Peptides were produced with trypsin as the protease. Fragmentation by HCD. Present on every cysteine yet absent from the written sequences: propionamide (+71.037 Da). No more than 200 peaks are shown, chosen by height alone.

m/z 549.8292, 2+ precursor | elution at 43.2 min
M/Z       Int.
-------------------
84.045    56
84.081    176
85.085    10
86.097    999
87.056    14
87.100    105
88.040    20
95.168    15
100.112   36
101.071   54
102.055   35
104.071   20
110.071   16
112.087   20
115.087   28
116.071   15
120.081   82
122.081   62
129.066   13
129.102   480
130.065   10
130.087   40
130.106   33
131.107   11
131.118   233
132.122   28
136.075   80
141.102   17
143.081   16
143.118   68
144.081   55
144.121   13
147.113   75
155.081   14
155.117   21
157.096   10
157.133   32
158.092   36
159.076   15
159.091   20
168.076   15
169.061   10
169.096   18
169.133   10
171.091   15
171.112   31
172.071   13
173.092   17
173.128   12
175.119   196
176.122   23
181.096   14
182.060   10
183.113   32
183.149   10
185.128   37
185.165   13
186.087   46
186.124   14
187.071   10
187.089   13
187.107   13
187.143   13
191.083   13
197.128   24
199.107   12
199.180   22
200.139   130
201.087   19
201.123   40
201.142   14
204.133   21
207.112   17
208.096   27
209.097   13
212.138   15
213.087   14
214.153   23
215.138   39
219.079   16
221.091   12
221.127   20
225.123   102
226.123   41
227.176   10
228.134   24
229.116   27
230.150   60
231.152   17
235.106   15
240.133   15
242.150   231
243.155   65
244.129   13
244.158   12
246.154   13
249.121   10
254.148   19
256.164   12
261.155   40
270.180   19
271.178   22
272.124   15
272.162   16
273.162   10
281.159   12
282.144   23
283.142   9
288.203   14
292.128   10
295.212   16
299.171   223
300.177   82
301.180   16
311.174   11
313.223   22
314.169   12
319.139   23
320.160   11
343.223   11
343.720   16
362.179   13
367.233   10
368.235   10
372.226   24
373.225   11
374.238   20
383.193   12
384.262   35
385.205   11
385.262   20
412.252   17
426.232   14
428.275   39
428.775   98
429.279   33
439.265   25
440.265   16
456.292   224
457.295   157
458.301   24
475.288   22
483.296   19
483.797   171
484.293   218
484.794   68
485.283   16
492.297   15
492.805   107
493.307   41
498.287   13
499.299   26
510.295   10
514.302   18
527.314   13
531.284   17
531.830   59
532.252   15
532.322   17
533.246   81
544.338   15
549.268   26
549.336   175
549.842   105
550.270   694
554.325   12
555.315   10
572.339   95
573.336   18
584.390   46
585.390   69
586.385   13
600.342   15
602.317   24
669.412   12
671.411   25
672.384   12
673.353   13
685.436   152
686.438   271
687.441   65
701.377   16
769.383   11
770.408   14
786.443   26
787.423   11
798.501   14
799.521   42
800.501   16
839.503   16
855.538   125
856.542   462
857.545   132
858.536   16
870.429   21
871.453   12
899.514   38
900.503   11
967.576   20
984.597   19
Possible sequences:
1) AKLDVPTINK (99%)
Mods: none | Molecular formula: C49H87N13O15 | Calculated mass: 1097.6445 Da | Precursor error: -0.6 ppm | Intensity explained: 25% | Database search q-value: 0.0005
Ions assigned:
  86.097 imm. L/I
  129.102 y_1-H2O
  84.081 imm. K-NH3
  200.139 b_2
  87.100 imm. L/I isotope
  572.339 y_5
  147.113 y_1
  261.155 y_2
  130.087 y_1-NH3
  899.514 y_8
  130.106 y_1-H2O isotope
  183.113 b_2-NH3
  786.443 y_7
  671.411 y_6
  475.288 y_4
  313.223 b_3
  374.238 y_3
  88.040 imm. D
  295.212 b_3-H2O
  87.056 imm. N
  426.232 internal PTIN
  201.142 b_2 isotope
  527.314 b_5
  244.129 y_2-NH3
  554.325 y_5-H2O
  385.205 y_7-NH3++
  85.085 imm. K-NH3 isotope
  510.295 b_5-NH3
  555.315 y_5-NH3